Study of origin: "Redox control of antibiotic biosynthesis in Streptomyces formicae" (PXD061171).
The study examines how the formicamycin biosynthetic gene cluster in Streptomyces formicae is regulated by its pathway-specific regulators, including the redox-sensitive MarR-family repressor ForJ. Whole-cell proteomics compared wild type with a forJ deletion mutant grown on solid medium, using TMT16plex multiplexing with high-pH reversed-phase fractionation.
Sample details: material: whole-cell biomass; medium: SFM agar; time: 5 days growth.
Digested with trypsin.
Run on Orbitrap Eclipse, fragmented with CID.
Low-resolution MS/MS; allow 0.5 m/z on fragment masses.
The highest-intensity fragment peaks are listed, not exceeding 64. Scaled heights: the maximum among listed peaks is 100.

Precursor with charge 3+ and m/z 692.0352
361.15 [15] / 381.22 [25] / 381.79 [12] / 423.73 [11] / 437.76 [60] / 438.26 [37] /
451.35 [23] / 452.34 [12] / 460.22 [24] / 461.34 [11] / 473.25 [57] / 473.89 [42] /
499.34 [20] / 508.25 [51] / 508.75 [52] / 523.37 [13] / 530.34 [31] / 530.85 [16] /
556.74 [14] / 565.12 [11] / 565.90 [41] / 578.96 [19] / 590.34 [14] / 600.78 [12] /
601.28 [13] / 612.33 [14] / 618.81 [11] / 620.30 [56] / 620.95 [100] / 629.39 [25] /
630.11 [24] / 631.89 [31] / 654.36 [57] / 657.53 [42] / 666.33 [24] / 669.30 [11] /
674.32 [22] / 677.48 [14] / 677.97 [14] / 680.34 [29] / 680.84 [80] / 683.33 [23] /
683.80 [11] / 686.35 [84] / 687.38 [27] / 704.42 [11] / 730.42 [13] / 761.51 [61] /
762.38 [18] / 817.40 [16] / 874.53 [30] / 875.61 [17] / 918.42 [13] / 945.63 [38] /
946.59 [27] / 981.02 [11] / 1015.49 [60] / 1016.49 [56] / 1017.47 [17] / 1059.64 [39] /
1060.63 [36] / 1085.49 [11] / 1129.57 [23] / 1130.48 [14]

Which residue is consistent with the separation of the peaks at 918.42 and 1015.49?
The gap equals 97.07 and corresponds to proline (P), which has a residue mass of 97.05.

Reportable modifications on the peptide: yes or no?
Yes. What should be reported: a TMTpro tag on the N-terminus.

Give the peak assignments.
y3 (361.15), y4 (460.22), y6 (686.35), y7 (817.40), y8 (918.42), y9 (1015.49), y9^2 (508.25), y10 (1129.57), y11^2 (601.28), y12^2 (657.53), b3 (590.34), b4 (704.42), b5 (761.51), b6 (874.53), b7 (945.63), b8 (1059.64), b8^2 (530.34), b9^2 (578.96), b10^2 (629.39), y6-NH3 (669.30), b5 13C (762.38), b6 13C (875.61), b7 13C (946.59), y10 13C (1130.48)

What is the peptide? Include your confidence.
(+304.21)-ATINGIANPTMPEVGER, secure, 99%

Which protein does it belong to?
Polyribonucleotide nucleotidyltransferase (pnp, A0ABY3WHJ1), residues 637 to 653.